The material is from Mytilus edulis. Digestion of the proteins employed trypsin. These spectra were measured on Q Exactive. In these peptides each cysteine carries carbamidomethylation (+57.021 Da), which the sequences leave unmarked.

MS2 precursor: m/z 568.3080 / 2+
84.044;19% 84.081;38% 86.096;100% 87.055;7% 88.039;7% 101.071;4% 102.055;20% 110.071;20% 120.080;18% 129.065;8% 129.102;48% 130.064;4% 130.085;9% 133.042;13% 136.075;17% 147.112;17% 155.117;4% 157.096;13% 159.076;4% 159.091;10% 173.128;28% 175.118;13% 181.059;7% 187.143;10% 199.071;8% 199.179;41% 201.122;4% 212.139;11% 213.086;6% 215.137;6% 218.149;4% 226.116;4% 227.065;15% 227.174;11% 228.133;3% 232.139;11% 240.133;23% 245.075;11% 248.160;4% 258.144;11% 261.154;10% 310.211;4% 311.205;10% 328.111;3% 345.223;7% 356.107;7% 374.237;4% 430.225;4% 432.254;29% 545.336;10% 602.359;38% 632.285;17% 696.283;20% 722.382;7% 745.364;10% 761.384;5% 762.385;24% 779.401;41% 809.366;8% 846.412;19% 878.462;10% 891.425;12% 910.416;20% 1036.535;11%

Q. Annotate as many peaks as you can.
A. imm K-NH3 84.081; imm L/I 86.096; imm N 87.055; imm F 120.080; a2 129.102; y1-NH3 130.085; y1 147.112; b2 157.096; b3-H2O 240.133; b3 258.144; y2 261.154; y3 374.237; y6 722.382; y7-H2O 761.384; y7 779.401; y8 878.462; y10 1036.535

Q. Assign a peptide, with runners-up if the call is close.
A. VGTVGSFNLNK 0.99

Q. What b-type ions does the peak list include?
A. b2 and b3.